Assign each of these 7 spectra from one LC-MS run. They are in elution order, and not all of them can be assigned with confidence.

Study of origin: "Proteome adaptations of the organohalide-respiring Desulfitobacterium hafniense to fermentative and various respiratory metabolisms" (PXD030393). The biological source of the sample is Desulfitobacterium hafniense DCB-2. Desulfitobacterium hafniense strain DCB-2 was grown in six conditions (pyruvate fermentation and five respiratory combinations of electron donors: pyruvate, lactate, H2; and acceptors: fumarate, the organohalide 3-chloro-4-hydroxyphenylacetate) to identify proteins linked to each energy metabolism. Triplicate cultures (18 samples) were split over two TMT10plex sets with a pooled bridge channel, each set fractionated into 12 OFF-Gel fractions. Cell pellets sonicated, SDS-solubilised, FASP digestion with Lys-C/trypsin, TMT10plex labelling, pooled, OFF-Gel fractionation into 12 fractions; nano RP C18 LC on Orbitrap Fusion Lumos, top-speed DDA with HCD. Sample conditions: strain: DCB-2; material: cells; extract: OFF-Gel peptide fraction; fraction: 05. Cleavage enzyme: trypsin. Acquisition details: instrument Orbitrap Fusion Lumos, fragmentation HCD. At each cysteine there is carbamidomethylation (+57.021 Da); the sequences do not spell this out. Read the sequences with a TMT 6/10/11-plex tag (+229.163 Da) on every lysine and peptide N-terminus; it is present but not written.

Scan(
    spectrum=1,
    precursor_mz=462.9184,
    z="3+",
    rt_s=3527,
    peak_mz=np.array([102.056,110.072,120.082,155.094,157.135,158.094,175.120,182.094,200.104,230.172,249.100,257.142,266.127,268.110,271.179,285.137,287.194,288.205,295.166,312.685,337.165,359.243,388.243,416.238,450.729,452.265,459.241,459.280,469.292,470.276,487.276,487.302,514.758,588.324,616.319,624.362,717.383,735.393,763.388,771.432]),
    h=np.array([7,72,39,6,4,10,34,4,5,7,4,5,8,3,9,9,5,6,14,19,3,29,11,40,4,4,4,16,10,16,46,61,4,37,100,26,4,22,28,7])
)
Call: GEAEFHQALR
Estimated confidence: very strong
Matched intensity: 94%; Termini: one end was not made by the enzyme
Ion assignments: 616.319: b4 | 110.072: immonium H | 487.302: y4 | 487.276: b3 | 416.238: b2 | 120.082: immonium F | 588.324: a4 | 175.120: y1 | 359.243: y3 | 763.388: b5 | 624.362: y5 | 735.393: a5 | 312.685: y5++ | 470.276: y4-NH3 | 459.280: a3 | 388.243: a2 | 469.292: y4-H2O | 158.094: y1-NH3 | 271.179: y2-NH3 | 285.137: internal-FH | 266.127: internal-HQ | 102.056: immonium E | 771.432: y6 | 230.172: tag ion | 288.205: y2 | 287.194: b1 | 257.142: internal-FH-CO | 200.104: internal-QA | 514.758: b7++ | 450.729: b6++ | 337.165: internal-HQA

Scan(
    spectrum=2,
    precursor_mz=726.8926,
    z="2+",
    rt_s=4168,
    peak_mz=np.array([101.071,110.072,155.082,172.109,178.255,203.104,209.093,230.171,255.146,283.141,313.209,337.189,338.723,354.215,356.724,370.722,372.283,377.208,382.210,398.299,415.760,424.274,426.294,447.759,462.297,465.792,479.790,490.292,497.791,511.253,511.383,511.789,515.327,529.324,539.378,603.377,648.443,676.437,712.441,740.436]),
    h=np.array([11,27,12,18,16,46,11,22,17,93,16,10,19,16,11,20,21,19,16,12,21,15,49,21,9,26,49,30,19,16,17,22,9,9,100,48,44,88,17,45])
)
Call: M[+15.9949]IIHPGQVEPS
Estimated confidence: very strong
Matched intensity: 63%; Termini: one end was not made by the enzyme
Ion assignments: 539.378: b3-CH4SO | 283.141: internal-PGQ | 676.437: b4-CH4SO | 426.294: b2-CH4SO | 603.377: b3 | 203.104: y2 | 740.436: b4 | 490.292: b2 | 110.072: immonium H | 511.789: b7++ | 230.171: tag ion | 447.759: b6++ | 377.208: b1 | 712.441: a4 | 511.253: internal-PGQVE | 382.210: internal-PGQV | 101.071: immonium Q | 462.297: a2

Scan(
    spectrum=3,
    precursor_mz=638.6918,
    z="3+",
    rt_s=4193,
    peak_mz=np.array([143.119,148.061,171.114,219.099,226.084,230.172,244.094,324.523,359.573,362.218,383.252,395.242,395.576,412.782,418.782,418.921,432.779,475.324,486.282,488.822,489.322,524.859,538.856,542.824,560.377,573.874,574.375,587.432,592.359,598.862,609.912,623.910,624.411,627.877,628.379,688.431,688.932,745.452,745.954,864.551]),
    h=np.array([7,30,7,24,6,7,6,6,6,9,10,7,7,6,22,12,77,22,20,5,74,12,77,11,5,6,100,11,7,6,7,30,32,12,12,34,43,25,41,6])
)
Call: KCAH[+15.9949]LVAVENVAE
Estimated confidence: weak
Ion assignments: 148.061: y1 | 219.099: y2 | 486.282: b4++ | 628.379: b7++ 13C | 627.877: b7++ | 542.824: b5++ | 587.432: b1 | 230.172: tag ion | 592.359: b6++

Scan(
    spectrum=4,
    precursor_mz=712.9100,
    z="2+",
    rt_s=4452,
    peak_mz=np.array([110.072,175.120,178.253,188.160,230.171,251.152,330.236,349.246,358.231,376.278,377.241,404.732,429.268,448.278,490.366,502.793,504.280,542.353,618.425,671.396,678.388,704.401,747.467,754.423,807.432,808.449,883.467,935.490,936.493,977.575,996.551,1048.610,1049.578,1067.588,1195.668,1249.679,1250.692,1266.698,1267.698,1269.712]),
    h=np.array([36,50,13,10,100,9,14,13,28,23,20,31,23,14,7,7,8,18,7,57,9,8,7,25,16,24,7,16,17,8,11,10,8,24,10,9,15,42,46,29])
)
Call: QALEHLTLDR
Estimated confidence: very strong
Matched intensity: 61%; Termini: one end was not made by the enzyme
Ion assignments: 230.171: tag ion | 671.396: b4 | 175.120: y1 | 110.072: immonium H | 404.732: b5++ | 358.231: b1 | 754.423: y6 | 1067.588: y9 | 808.449: b5 | 429.268: b2 | 542.353: b3 | 1250.692: b9 | 330.236: a1 | 996.551: y8 | 251.152: internal-HL | 1049.578: y9-H2O | 504.280: y4 | 704.401: parent-NH3++ | 883.467: y7 | 502.793: b7-H2O++

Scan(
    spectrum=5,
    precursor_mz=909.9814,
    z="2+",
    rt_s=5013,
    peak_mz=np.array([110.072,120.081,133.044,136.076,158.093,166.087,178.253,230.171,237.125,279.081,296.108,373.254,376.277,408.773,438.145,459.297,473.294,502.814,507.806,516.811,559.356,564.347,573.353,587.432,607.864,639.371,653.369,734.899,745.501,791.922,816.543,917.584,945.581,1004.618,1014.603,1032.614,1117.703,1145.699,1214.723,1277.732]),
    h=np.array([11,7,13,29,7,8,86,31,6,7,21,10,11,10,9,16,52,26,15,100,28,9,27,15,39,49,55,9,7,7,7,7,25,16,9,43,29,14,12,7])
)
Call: KGTAESICYNAF
Estimated confidence: very strong
Matched intensity: 56%; Termini: one end was not made by the enzyme
Ion assignments: 516.811: b6++ | 653.369: b8++ | 1032.614: b6 | 230.171: tag ion | 136.076: immonium Y | 1117.703: a7 | 573.353: b7++ | 945.581: b5 | 1004.618: a6 | 507.806: b6-H2O++ | 587.432: b1 | 1145.699: b7 | 133.044: immonium C(cam) | 564.347: b7-H2O++ | 1014.603: b6-H2O | 438.145: internal-CYN | 734.899: b9++ | 166.087: y1 | 745.501: b3 | 120.081: immonium F | 917.584: a5 | 791.922: b10++ | 816.543: b4 | 237.125: y2

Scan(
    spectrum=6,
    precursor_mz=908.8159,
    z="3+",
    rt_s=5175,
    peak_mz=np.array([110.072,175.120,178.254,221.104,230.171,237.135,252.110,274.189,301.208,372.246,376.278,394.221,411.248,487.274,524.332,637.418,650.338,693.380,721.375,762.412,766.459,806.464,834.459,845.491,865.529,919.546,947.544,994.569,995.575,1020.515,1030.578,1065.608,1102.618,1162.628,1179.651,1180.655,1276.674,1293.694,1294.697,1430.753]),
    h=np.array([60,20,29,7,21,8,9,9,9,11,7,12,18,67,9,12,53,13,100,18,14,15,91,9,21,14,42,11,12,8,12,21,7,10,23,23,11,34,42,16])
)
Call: AADYALIM[+15.9949]AQHNNAEVEIIHVR selected as M+1
Estimated confidence: very strong
Matched intensity: 81%
Ion assignments: 721.375: b5 | 834.459: b6 | 487.274: b3 | 110.072: immonium H | 650.338: b4 | 947.544: b7 | 1180.655: y10 13C | 1179.651: y10 | 865.529: y7 | 230.171: tag ion | 1065.608: y9 | 175.120: y1 | 411.248: y3 | 806.464: a6 | 766.459: y6 | 919.546: a7 | 693.380: a5 | 394.221: y3-NH3 | 1030.578: b8-CH4SO | 637.418: y5 | 995.575: y8 13C | 372.246: b2 | 994.569: y8 | 1276.674: y11-NH3 | 1162.628: y10-NH3 | 301.208: b1 | 524.332: y4 | 274.189: y2 | 252.110: internal-HN | 237.135: internal-HV

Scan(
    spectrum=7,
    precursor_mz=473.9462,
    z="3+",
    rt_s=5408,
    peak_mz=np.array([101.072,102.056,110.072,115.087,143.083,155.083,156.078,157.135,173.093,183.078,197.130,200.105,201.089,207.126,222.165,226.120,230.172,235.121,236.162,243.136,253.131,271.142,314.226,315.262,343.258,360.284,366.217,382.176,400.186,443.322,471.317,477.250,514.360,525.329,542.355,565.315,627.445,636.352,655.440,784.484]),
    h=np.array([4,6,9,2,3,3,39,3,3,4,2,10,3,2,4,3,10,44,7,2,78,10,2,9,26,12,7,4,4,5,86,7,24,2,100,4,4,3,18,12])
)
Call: IQAIEAAQLPH
Estimated confidence: very strong
Matched intensity: 93%; Termini: one end was not made by the enzyme
Ion assignments: 542.355: b3 | 471.317: b2 | 253.131: y2 | 235.121: y2-H2O | 156.078: y1 | 343.258: b1 | 514.360: a3 | 655.440: b4 | 784.484: b5 | 230.172: tag ion | 271.142: internal-AAQ | 200.105: internal-QA | 110.072: immonium H | 315.262: a1 | 366.217: y3 | 477.250: y4-NH3 | 102.056: immonium E | 443.322: a2 | 627.445: a4 | 101.072: immonium Q | 183.078: internal-EA-H2O | 565.315: y5 | 400.186: internal-EAAQ | 636.352: y6 | 173.093: internal-EA-CO | 201.089: internal-EA | 143.083: internal-AA | 243.136: internal-IE | 115.087: internal-AA-CO | 525.329: b3-NH3